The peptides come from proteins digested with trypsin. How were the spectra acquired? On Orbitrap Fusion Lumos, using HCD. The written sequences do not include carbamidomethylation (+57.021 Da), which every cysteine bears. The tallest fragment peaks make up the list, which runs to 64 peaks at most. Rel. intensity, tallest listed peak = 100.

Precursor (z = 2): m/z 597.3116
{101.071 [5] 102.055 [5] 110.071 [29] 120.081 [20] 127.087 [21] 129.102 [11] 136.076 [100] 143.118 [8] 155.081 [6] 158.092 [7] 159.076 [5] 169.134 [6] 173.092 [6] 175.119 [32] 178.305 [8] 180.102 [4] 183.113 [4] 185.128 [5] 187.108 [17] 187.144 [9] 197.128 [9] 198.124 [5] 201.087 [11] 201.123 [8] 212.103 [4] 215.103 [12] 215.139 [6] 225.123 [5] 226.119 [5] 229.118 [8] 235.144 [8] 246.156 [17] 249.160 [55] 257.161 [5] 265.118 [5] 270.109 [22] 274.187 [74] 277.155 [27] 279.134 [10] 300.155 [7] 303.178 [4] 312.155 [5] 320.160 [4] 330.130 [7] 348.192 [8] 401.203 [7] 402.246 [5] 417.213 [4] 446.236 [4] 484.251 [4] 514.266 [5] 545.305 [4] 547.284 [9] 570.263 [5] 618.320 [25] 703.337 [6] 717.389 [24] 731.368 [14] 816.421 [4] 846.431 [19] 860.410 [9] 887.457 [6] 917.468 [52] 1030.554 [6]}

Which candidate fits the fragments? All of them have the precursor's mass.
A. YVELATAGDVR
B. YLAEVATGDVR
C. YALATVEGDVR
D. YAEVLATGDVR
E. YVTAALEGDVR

Answer B: YLAEVATGDVR.

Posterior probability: 99%
Ions assigned: 102.055 imm E; 136.076 imm Y; 155.081 int(AT-H2O); 158.092 y1-NH3; 159.076 int(TG); 173.092 int(AT); 175.119 y1; 185.128 int(LA); 187.108 int(DV-CO); 201.087 int(AE); 201.123 int(EV-CO); 215.103 int(DV); 229.118 int(EV); 249.160 a2; 257.161 y2-NH3; 274.187 y2; 277.155 b2; 300.155 int(AEV); 348.192 b3; 401.203 int(EVAT); 446.236 y4; 547.284 y5; 618.320 y6; 717.389 y7; 846.431 y8; 917.468 y9; 1030.554 y10